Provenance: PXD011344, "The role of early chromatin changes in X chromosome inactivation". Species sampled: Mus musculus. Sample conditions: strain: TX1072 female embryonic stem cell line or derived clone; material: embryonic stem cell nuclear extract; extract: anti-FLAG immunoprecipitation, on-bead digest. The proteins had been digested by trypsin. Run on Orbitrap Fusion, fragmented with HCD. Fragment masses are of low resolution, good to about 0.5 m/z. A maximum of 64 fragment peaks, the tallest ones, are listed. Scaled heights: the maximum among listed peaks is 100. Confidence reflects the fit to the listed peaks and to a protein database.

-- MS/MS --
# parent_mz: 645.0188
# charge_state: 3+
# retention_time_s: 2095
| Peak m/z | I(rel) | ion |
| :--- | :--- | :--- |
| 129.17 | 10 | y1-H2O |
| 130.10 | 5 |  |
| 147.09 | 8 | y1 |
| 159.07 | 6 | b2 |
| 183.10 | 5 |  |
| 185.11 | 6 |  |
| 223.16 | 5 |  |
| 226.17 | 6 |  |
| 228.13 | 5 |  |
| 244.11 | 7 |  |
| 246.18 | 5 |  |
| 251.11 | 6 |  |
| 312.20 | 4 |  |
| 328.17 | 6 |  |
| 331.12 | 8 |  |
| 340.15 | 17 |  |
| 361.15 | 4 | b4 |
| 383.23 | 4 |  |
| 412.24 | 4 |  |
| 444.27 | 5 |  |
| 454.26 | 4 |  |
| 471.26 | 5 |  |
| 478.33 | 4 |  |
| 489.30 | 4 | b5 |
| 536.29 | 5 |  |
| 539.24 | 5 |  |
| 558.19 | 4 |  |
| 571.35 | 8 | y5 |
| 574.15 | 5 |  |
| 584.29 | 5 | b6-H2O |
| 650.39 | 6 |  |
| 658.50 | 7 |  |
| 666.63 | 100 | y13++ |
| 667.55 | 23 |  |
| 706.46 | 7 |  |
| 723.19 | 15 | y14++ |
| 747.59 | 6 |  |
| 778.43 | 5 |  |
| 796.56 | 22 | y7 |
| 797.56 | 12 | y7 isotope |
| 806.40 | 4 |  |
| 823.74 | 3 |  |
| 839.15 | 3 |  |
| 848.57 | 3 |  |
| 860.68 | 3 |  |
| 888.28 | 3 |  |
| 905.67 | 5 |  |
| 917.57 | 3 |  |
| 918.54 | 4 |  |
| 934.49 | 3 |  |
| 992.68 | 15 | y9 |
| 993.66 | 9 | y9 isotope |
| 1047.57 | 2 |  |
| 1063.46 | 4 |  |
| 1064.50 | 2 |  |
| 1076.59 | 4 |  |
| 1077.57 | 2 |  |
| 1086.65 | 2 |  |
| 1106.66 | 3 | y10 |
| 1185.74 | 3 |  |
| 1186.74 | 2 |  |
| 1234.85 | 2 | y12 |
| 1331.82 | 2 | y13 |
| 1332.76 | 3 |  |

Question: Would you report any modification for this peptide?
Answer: No, nothing to report.

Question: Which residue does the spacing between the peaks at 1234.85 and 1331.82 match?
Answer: The peaks are 96.97 apart, matching proline (P) with residue mass 97.05.

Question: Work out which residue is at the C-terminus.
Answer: Residue: lysine (K).

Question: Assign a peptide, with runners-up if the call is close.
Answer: GTSDQLPGANPVPKPEVVK, probability 99%